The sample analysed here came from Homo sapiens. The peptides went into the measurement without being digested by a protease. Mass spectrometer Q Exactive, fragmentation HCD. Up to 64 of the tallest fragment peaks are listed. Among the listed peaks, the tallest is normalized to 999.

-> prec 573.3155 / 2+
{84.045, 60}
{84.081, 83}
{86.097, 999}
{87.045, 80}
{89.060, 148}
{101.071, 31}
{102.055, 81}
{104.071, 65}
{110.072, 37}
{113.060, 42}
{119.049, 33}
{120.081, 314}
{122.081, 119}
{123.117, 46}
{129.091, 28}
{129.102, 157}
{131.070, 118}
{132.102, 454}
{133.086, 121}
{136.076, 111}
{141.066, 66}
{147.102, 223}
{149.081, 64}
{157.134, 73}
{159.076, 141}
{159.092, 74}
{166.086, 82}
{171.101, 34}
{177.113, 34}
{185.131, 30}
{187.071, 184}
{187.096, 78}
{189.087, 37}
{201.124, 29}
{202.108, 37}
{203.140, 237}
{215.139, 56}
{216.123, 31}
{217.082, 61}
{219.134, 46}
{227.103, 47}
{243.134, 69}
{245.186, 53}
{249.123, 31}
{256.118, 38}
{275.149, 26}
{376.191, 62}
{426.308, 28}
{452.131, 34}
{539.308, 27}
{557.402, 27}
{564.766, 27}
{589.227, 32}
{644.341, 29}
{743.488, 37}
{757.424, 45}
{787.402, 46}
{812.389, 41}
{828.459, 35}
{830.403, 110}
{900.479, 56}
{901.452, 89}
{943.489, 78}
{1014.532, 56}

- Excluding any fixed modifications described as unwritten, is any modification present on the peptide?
  No.

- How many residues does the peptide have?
  The peptide has 10 residues.

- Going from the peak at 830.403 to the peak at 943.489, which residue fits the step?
  They sit 113.086 apart, and that matches leucine or isoleucine (L/I) (residue mass 113.084).

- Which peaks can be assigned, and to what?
  84.045 (imm E-18), 84.081 (imm K-17), 86.097 (imm L/I), 102.055 (imm E), 132.102 (y1), 159.076 (a2), 159.092 (imm W), 185.131 (y2-18), 187.071 (b2), 189.087 (internal-TD-28), 203.140 (y2), 217.082 (internal-TD), 426.308 (internal-KLIA), 557.402 (y5), 589.227 (b5), 743.488 (y6), 812.389 (b7-18), 830.403 (b7), 943.489 (b8), 1014.532 (b9)

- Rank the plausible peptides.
  GETDWKLIAI (99%)